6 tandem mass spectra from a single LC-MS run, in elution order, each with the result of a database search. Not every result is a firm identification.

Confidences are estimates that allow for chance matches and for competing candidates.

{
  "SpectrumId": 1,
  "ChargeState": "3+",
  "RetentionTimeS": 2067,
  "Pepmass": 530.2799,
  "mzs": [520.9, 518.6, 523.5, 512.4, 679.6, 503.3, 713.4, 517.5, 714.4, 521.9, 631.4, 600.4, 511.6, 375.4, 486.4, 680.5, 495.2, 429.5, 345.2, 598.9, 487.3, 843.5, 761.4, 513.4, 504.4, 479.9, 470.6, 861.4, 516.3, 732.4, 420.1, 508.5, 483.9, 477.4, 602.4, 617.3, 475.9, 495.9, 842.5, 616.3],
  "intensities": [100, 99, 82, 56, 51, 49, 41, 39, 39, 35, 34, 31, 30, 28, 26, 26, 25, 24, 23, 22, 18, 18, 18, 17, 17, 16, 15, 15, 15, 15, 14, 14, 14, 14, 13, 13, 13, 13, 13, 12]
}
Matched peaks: 375.4: y3, 429.5: b8++, 479.9: b9++, 495.2: y8++, 503.3: y4, 504.4: y4 isotope, 511.6: y13+++, 598.9: b11-H2O++, 600.4: b6, 602.4: y10++, 631.4: y5, 732.4: y6, 843.5: y7-H2O, 861.4: y7
Call: GKE(me)GTIQETQQSLR
Assignment confidence: medium, 65%
Other candidates: GK(me)EGTIQETQQSLR [very low, 20%]
From protein: Small ribosomal subunit protein mS31 (A0A8W8JDX6)
Measured neutral mass: 1587.818 Da

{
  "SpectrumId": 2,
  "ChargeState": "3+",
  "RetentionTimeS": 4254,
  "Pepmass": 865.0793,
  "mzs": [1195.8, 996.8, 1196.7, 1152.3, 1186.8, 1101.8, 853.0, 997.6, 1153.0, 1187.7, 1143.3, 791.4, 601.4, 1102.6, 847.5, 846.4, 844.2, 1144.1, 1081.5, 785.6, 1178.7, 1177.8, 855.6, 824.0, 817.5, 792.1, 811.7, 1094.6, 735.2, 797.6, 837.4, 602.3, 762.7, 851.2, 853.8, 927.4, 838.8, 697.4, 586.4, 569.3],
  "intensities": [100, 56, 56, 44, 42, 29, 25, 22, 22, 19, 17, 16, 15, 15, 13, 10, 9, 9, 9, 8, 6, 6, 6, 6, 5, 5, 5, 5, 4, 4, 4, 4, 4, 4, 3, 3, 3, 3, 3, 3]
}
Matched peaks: 601.4: y6, 602.3: y6 isotope, 996.8: b18++, 1094.6: y21++, 1101.8: b20++, 1143.3: b21-H2O++, 1152.3: b21++, 1186.8: b22-H2O++, 1195.8: b22++
Call: YLQPHTTSDNSPLSHSPEPLTSPS via the M+1 peak
Assignment confidence: fairly high, 90%
Calculated mass: 2591.2140 Da
Explained intensity: 50%
From protein: Uncharacterized protein (CGI_10004988, K1PHE4)
Measured neutral mass: 2592.216 Da (M+1 peak)
Order taken from the database: Y1-Q3, P4-E18, P19-L20, P23-S24

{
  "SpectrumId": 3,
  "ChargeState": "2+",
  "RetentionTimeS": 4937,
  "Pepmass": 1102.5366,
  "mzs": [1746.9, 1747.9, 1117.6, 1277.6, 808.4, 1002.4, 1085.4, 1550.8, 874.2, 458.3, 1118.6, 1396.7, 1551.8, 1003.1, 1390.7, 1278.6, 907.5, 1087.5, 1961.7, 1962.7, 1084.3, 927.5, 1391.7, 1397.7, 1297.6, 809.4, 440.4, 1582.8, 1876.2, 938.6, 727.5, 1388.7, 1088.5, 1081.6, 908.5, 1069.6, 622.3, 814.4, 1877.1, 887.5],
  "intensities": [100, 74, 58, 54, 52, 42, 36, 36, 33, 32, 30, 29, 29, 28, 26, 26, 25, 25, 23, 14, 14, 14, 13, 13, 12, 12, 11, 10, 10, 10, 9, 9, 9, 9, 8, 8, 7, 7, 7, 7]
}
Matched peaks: nothing assigned
Call: none found
Measured neutral mass: 2203.059 Da

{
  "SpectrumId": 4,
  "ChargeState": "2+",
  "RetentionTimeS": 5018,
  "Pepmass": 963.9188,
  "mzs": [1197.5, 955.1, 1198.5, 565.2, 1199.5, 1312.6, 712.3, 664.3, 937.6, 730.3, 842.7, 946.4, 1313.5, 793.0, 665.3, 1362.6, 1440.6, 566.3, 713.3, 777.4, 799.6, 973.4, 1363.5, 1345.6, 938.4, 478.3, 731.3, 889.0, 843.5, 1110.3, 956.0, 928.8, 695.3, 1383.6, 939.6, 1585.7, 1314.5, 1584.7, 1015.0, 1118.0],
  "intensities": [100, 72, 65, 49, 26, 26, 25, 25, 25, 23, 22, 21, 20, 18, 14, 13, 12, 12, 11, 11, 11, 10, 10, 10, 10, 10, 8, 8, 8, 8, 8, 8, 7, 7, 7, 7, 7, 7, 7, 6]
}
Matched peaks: 478.3: y3, 565.2: y4, 566.3: y4 isotope, 664.3: y5, 712.3: b8-H2O, 730.3: b8, 731.3: b8 isotope, 777.4: y6, 793.0: y14++, 842.7: y15++, 937.6: y7, 938.4: y7 isotope, 955.1: p-H2O++, 973.4: b10-NH3, 1197.5: y9, 1198.5: y9 isotope, 1312.6: y10, 1313.5: y10 isotope, 1345.6: b13-NH3, 1362.6: b13, 1363.5: b13 isotope, 1383.6: y11, 1440.6: y12, 1584.7: y14, 1585.7: y14 isotope
Call: QDVGSGADPYC(cam)IVSC(pam)ER
Assignment confidence: medium, 70%
Measured neutral mass: 1925.823 Da

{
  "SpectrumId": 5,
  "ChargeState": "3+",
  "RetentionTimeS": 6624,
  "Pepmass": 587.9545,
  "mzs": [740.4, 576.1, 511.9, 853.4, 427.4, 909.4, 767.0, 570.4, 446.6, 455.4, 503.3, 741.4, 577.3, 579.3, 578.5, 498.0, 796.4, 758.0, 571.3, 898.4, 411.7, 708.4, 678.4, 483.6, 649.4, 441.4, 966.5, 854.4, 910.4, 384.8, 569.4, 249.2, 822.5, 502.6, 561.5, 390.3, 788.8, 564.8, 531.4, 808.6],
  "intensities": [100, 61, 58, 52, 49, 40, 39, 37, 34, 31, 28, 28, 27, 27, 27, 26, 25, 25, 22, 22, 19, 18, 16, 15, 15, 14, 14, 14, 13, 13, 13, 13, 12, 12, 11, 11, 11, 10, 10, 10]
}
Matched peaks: 427.4: y7++, 455.4: b8++, 483.6: y8++, 511.9: b9++ or y13+++, 531.4: y9-H2O++, 576.1: y10++, 577.3: y5, 708.4: b12++, 740.4: y6, 741.4: y6 isotope, 758.0: y13-H2O++, 767.0: y13++, 796.4: b7, 808.6: b14++, 853.4: y7, 854.4: y7 isotope, 909.4: b8, 910.4: b8 isotope, 966.5: y8
Call: DNGMH(cam)ALIIYDDLSK
Assignment confidence: low, 45%
Other candidates: DNGM(cam)HALIIYDDLSK [very low, 25%]; (cam)-DNGMHALIIYDDLSK [very low, 5%]
Measured neutral mass: 1760.842 Da

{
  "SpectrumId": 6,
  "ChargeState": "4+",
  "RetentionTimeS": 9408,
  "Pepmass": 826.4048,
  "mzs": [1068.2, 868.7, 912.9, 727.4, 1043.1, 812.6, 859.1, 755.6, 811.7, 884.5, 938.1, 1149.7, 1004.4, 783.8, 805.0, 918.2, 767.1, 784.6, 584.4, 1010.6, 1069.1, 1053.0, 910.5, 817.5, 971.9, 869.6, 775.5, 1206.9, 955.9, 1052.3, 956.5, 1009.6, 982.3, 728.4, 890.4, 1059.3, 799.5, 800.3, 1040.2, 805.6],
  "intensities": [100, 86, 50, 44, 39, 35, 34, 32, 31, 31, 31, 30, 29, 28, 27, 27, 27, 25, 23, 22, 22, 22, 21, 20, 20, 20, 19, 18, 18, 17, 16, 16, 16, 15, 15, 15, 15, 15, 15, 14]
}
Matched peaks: 584.4: b9++, 727.4: b6, 728.4: b6 isotope, 755.6: y14++, 783.8: b13++, 812.6: y15++, 817.5: y8, 868.7: y16++, 890.4: b7, 1004.4: b8, 1010.6: b17++, 1040.2: y19++, 1053.0: b28+++
Call: HFDDLVYNYGDQVLINLIN(deam)HTGGEGQLEK
Assignment confidence: low, 45%
Other candidates: HFDDLVYNYGDQVLIN(deam)LINHTGGEGQLEK [very low, 25%]; HFDDLVYNYGDQVLINLINHTGGEGQ(deam)LEK [very low, 5%]; HFDDLVYNYGDQVLINLINHTGGEGQLEK via the M+1 peak [very low, 5%]
Measured neutral mass: 3301.590 Da

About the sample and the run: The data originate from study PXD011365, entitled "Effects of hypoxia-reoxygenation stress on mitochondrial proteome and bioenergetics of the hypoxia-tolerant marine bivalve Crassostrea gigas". Source species: Magallana gigas. The sample: material: gill mitochondria; extract: phosphoprotein-enriched mitochondrial proteins. Enzyme used for proteolysis: trypsin. Fragmentation mode: CID. Low-resolution MS/MS; allow 0.5 m/z on fragment masses.